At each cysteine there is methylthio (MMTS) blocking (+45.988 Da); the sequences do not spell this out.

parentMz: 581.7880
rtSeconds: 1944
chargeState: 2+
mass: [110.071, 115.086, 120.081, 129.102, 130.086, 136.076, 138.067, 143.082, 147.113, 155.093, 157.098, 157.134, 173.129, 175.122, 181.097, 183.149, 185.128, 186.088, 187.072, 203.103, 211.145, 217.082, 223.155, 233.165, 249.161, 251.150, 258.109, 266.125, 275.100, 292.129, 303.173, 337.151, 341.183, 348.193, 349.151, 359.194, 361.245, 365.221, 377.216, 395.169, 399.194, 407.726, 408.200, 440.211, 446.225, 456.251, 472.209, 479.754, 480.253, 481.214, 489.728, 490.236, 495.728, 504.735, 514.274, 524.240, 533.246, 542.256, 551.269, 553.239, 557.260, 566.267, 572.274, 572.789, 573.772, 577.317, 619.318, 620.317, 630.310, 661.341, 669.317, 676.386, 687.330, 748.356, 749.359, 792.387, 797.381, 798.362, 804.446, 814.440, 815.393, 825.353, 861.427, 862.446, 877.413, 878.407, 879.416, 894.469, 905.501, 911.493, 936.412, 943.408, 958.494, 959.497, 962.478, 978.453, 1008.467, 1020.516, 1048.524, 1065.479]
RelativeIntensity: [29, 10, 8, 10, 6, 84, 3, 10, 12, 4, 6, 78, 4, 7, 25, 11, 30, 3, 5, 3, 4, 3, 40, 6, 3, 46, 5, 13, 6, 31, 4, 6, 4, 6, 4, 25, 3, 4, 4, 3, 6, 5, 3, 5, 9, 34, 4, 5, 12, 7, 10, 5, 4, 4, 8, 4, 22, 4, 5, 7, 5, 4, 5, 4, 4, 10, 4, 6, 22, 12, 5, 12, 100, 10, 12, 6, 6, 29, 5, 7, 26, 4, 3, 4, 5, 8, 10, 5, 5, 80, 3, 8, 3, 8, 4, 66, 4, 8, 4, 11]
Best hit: AIYQGPSSPDK
Confidence: 90%
Modifications: none | Chemical formula: C51H79N13O18 | Explained intensity: 46% | Measured neutral mass: 1161.561 Da | Order not shown by the fragments: A1-I2, P6-S7, P9-D10
Labelled peaks:
129.102  y1-H2O
130.086  y1-NH3
136.076  Y immonium
147.113  y1
157.134  a2
185.128  b2
186.088  internal QG
292.129  internal YQ
341.183  y3-H2O
348.193  b3
349.151  internal YQG
359.194  y3
399.194  y8-H2O++
408.200  y8++
446.225  y4
481.214  y9-NH3++
489.728  y9++
572.789  precursor-H2O++
630.310  y6
669.317  y7-H2O
687.330  y7
797.381  y8-H2O
798.362  y8-NH3
815.393  y8
978.453  y9

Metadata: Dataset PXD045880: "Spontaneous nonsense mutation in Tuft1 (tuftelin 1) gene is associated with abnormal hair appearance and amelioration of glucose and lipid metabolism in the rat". Sample organism: Rattus norvegicus. Experimental condition: strain: BXH6 recombinant inbred; material: liver; genotype: wild type. Digested with trypsin. The instrument in this experiment was Orbitrap Exploris 480; ions were fragmented by HCD.